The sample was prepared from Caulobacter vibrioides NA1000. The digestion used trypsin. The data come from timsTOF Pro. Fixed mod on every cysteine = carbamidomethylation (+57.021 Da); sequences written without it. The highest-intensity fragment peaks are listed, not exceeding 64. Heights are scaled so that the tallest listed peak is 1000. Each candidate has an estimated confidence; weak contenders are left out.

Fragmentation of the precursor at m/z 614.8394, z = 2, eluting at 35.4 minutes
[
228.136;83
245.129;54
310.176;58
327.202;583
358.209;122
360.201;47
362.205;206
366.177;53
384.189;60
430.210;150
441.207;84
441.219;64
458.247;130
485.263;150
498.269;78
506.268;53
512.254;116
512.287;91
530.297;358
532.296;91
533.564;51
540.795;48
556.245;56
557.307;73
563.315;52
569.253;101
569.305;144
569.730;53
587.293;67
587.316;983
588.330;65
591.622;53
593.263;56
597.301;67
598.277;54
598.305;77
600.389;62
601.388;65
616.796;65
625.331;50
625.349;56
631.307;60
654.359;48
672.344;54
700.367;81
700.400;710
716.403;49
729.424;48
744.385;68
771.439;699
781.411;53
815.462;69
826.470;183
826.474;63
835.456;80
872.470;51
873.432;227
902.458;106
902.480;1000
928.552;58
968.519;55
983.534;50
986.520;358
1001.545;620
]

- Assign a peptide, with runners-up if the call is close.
  * NLVMALGPAGTGK | 99%

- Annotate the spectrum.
  b2+: 228.136
b3-NH3+: 310.176
b3+: 327.202
y4+: 362.205
internal PAGTG: 384.189
b4-NH3+: 441.219
b4+: 458.247
b5-NH3+: 512.254
y6-H2O+: 512.287
y6+: 530.297
y7-H2O+: 569.305
y7+: 587.316
b6-NH3+: 625.331
y8+: 700.400
y9+: 771.439
y10+: 902.480
y11-H2O+: 983.534
y11+: 1001.545

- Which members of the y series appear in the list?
  y4, y6, y7, y8, y9, y10 and y11.

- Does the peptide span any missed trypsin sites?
  Missed sites: 0.